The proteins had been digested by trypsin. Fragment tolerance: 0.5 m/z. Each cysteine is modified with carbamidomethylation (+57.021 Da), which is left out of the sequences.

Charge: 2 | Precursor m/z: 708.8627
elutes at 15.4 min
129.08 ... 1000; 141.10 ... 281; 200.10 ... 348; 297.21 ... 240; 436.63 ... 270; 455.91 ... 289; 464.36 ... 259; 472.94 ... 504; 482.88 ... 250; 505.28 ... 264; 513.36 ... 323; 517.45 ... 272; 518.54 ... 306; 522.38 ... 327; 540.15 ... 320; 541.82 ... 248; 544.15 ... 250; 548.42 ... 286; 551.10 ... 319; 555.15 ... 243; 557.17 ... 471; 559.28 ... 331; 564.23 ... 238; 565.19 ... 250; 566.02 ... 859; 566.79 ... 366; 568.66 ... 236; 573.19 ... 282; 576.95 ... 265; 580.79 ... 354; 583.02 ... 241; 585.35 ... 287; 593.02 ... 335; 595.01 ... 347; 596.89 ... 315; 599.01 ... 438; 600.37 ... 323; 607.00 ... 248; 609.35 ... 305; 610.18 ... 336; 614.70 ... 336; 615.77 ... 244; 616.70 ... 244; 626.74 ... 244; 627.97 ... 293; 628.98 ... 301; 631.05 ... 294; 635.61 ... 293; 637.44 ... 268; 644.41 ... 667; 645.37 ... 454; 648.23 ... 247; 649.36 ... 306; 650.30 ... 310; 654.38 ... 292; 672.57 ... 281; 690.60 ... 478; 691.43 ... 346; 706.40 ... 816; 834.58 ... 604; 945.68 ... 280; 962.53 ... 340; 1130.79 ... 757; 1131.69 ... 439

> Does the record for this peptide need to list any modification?
No.

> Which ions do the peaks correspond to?
y5 (548.42) | y6 (649.36) | y7 (706.40) | y8 (834.58) | y9 (962.53) | y10(2+) (517.45) | y11 (1130.79) | y11(2+) (566.02) | y12(2+) (609.35) | b2 (129.08) | b3 (200.10) | y11 iso1 (1131.69)

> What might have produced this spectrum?
GAASPAQKGTSNATR
Reliability: 0.99